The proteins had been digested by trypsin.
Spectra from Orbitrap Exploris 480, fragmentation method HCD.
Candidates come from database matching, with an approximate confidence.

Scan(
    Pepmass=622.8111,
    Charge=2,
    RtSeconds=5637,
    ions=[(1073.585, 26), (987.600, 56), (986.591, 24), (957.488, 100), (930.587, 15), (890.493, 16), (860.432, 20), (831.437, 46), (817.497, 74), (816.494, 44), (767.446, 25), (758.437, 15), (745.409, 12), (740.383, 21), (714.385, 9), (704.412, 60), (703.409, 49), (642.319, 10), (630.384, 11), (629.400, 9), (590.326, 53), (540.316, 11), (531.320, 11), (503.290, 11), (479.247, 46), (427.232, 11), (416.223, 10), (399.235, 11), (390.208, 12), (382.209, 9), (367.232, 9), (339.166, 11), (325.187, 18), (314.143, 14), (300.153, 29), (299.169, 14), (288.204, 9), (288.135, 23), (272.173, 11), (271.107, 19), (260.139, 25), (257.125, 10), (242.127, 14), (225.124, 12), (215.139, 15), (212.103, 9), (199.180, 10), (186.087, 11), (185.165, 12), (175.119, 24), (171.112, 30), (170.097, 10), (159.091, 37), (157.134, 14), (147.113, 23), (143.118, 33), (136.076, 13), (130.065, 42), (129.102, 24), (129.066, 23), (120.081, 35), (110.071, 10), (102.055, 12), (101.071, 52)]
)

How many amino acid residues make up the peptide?
Length: 11 residues.

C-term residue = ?
K (lysine).

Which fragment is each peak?
* 147.113 = y1
* 531.320 = y5
* 630.384 = y6
* 745.409 = y7
* 860.432 = y8
* 957.488 = y9
* 479.247 = y9^2+
* 288.135 = b2
* 129.102 = y1-H2O
* 260.139 = a2
* 300.153 = internal VEA
* 102.055 = imm. E
* 159.091 = imm. W

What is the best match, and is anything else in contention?
WTPDDVEAALK - 0.99
Another precursor seems to contribute: GAQGLLISITGGR (2+), giving b2 129.066, y1 175.119, b3 257.125, y4 390.208, b5 427.232, y5 503.290, b6 540.316, y6 590.326, y7 703.409, y8 816.494